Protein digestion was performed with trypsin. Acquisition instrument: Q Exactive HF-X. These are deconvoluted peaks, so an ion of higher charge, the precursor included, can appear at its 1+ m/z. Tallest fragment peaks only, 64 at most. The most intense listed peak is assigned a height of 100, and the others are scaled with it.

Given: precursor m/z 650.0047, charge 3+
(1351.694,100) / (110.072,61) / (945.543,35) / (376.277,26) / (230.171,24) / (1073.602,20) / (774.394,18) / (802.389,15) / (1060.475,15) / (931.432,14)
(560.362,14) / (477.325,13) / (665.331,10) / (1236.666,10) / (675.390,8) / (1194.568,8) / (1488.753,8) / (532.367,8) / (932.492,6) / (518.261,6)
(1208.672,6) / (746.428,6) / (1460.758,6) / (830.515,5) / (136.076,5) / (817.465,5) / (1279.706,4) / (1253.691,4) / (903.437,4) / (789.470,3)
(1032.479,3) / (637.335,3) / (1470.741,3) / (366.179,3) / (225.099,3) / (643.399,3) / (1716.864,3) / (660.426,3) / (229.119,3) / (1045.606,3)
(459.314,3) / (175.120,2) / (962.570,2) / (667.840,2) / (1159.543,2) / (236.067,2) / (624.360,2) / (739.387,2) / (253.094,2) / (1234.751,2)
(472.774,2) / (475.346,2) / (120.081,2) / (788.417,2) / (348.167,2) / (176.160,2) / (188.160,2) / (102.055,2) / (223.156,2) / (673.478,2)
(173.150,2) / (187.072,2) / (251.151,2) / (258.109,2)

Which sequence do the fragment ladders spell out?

In neutral form, the 3+ precursor at m/z 650.0047 has a mass of 1946.992 Da.

Start at 19.018 (water plus a proton) and follow the y series from the C-terminus:
y1 376.277: +357.259 = K(+229.16)
y2 475.346: +99.069 = V
y3 532.367: +57.021 = G
y4 660.426: +128.059 = Q
y5 789.470: +129.044 = E
Interval from the last y ion to the full peptide (MH+): 1158.53 = an open gap

b series from the N-terminal end, starting value H+ (1.007):
b2 518.261: +517.254 = a gap that fits C(+57.02) + Q, after taking off the terminal +229.16 (order open)
b3 665.331: +147.070 = F
b4 802.389: +137.058 = H
b5 931.432: +129.043 = E
b6 1060.475: +129.043 = E
b7 1159.543: +99.068 = V

From these steps alone: <gap 517.254>FHEEVEQGVK(+229.16).

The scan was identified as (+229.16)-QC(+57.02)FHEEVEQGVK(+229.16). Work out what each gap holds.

The gap of 517.254 is (+229.16)-QC(+57.02), calculated 517.252.
The peptide's calculated mass is 1946.993 Da.

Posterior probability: 0.99
Peak labels:
102.06 → immonium E
110.07 → immonium H
120.08 → immonium F
230.17 → intact tag
376.28 → y1
475.35 → y2
518.26 → b2
532.37 → y3
637.34 → a3
643.40 → y4-NH3
660.43 → y4
665.33 → b3
774.39 → a4
789.47 → y5
802.39 → b4
903.44 → a5
931.43 → b5
1032.48 → a6
1060.48 → b6
1159.54 → b7